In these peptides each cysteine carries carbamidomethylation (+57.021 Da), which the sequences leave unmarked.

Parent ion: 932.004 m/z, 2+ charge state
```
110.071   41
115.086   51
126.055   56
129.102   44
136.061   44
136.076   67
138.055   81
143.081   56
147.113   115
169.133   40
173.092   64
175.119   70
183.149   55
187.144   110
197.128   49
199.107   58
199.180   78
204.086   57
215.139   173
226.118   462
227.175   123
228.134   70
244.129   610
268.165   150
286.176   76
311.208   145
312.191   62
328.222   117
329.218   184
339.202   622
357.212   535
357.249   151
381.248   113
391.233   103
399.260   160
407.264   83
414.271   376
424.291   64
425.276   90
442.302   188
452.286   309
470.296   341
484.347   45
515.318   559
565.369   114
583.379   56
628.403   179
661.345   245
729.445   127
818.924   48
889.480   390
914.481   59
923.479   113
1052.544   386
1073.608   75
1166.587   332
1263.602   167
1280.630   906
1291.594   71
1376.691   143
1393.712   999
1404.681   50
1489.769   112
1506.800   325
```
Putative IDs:
1) AATLLLNNYCTITGPLK - 99%
Share of listed intensity explained: 84% | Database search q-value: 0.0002 | Precursor neutral mass: 1861.993 Da | Order taken from the database: P15-L16
Peaks accounted for:
y(1)	147.11
y(3)	357.25
y(4)	414.27
y(5)	515.32
y(6)	628.40
y(7)	729.45
y(8)	889.48
y(9)	1052.54
y(10)	1166.59
y(11)	1280.63
y(12)	1393.71
y(13)	1506.80
b(2)	143.08
b(3)	244.13
b(4)	357.21
b(5)	470.30
b(6)	583.38
y(1)-H2O	129.10
y(11)-NH3	1263.60
y(12)-NH3	1376.69
y(13)-NH3	1489.77
b(3)-H2O	226.12
b(4)-H2O	339.20
b(5)-H2O	452.29
b(6)-H2O	565.37
a(2)	115.09
a(4)	329.22
a(5)	442.30
int AT	173.09
int TL-CO	187.14
int TL-H2O	197.13
int LL-CO	199.18
int TL	215.14
int LL	227.18
int LN	228.13
int GPL	268.17
int ATL	286.18
int TLL	328.22
int ATLL	399.26
immonium Y	136.08

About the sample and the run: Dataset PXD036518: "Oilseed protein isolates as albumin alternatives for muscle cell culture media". Sample details: organism: Brassica napus; material: rapeseed protein isolate; extract: alkaline extraction, acid precipitation, soluble at pH 7.2, ultrafiltration 3 kDa. Proteins were cut into peptides with trypsin. Fragment spectra were generated by HCD and measured on Orbitrap Exploris 480.